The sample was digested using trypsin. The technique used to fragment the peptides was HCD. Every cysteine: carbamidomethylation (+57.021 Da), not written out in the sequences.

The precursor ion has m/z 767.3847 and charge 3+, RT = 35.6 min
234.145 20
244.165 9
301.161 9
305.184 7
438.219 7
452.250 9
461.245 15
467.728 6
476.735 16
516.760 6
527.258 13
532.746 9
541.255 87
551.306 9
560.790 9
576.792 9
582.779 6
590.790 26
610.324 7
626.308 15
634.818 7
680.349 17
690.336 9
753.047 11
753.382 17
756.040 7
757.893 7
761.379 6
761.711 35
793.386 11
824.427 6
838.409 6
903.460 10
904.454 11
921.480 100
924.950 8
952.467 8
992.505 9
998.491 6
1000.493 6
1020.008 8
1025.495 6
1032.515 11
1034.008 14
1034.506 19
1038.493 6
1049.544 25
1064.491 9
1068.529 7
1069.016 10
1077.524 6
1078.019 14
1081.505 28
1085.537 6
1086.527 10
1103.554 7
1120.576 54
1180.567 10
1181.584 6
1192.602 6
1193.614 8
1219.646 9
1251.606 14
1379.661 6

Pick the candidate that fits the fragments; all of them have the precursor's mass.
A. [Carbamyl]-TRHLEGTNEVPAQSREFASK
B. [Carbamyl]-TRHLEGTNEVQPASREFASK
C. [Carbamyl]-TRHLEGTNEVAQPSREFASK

The answer is C. Matched b and y ion counts: 24 for A, 25 for B and 31 for C.

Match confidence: 0.99
Assignments: 234.145 y2; 301.161 b2; 305.184 y3; 438.219 b3; 452.250 y4; 461.245 y8^2; 467.728 b8-H2O^2; 476.735 b8^2; 516.760 y9-NH3^2; 532.746 b9-NH3^2; 541.255 b9^2; 551.306 b4; 560.790 y10^2; 590.790 b10^2; 610.324 y11^2; 626.308 b11^2; 680.349 b5; 690.336 b12^2; 761.379 p-H2O^3; 761.711 p-NH3^3; 824.427 y7; 838.409 b7; 903.460 y8-H2O; 904.454 y8-NH3; 921.480 y8; 924.950 b16^2; 952.467 b8; 998.491 b17^2; 1000.493 y18^2; 1025.495 b18-NH3^2; 1032.515 y9-NH3; 1034.008 b18^2; 1034.506 b18^2 13C; 1049.544 y9; 1064.491 b9-NH3; 1068.529 b19-H2O^2; 1069.016 b19-NH3^2; 1077.524 b19^2; 1078.019 b19^2 13C; 1081.505 b9; 1103.554 y10-NH3; 1120.576 y10; 1180.567 b10; 1219.646 y11; 1251.606 b11; 1379.661 b12